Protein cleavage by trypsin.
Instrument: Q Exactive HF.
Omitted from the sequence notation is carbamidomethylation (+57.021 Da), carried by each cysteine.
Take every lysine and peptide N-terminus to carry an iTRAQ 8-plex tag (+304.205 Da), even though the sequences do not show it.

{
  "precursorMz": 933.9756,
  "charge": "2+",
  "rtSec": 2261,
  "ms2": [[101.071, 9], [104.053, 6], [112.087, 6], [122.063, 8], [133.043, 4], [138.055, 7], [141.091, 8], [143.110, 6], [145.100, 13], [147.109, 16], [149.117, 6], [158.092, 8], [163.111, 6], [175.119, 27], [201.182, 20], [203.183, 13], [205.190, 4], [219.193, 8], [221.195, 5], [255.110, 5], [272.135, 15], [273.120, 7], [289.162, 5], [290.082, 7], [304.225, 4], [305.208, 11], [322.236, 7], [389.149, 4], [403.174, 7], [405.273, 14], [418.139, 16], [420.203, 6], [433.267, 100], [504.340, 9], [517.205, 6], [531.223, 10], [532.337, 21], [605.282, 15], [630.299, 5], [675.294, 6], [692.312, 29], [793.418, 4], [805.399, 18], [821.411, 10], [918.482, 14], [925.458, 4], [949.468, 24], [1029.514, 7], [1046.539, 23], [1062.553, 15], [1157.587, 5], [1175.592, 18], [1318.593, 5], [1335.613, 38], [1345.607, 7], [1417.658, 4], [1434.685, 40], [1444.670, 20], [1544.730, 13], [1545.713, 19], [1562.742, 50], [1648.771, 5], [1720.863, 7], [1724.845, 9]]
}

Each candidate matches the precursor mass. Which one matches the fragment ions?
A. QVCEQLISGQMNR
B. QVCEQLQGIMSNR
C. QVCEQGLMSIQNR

Option A. Matched ions (b and y): 16 for A, 13 for B and 11 for C.

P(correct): 0.99
Annotation:
- 101.07: immonium Q
- 104.05: immonium M
- 112.09: immonium R-NH3
- 133.04: immonium C(cam)
- 158.09: y1-NH3
- 175.12: y1
- 255.11: int(SGQ-H2O)
- 272.14: y2-NH3
- 273.12: int(SGQ)
- 289.16: y2
- 290.08: int(CE)
- 389.15: int(VCE)
- 403.17: y3-NH3
- 405.27: a1
- 418.14: int(CEQ)
- 420.20: y3
- 433.27: b1
- 504.34: a2
- 517.21: int(VCEQ)
- 531.22: int(CEQL)
- 532.34: b2
- 605.28: y5
- 675.29: y6-NH3
- 692.31: y6
- 793.42: a4
- 805.40: y7
- 821.41: b4
- 918.48: y8
- 925.46: parent-NH3^2+
- 949.47: b5
- 1029.51: y9-NH3
- 1046.54: y9
- 1062.55: b6
- 1157.59: y10-H2O
- 1175.59: y10
- 1318.59: y11-NH3
- 1335.61: y11
- 1417.66: y12-NH3
- 1434.69: y12